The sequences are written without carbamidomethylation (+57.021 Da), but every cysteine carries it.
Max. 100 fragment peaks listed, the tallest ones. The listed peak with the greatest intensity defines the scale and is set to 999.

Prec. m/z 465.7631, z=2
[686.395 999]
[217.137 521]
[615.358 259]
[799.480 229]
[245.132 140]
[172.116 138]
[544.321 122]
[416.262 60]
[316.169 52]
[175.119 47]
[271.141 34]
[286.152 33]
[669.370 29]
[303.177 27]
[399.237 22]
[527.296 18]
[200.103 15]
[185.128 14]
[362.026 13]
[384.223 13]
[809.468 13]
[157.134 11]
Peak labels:
ion	m/z
int LA-CO	157.134
y(1)	175.119
int LA	185.128
int AQ	200.103
a(2)	217.137
b(2)	245.132
int AAQ	271.141
y(2)-NH3	286.152
y(2)	303.177
b(3)	316.169
int LAAQ	384.223
y(3)-NH3	399.237
y(3)	416.262
y(4)-NH3	527.296
y(4)	544.321
y(5)	615.358
y(6)-NH3	669.370
y(6)	686.395
y(7)	799.480
First choice: MLAAQIQR
Match confidence: 99%
Lower-ranked matches: none in contention
Mass error: -0.0 ppm
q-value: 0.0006
Taxon: Trichoplusia ni
Order not fixed by the main ion series: none

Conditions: The study covers Spodoptera frugiperda and Trichoplusia ni. Experimental condition: strain: High Five; material: cells; extract: tryptic peptides, high pH reversed-phase prefractionated; method: MaxQuant Andromeda peak list, HCD FTMS. Digestion of the proteins employed trypsin. Peaks come from MaxQuant's processed lists, in which most multiply charged fragments are given as 1+.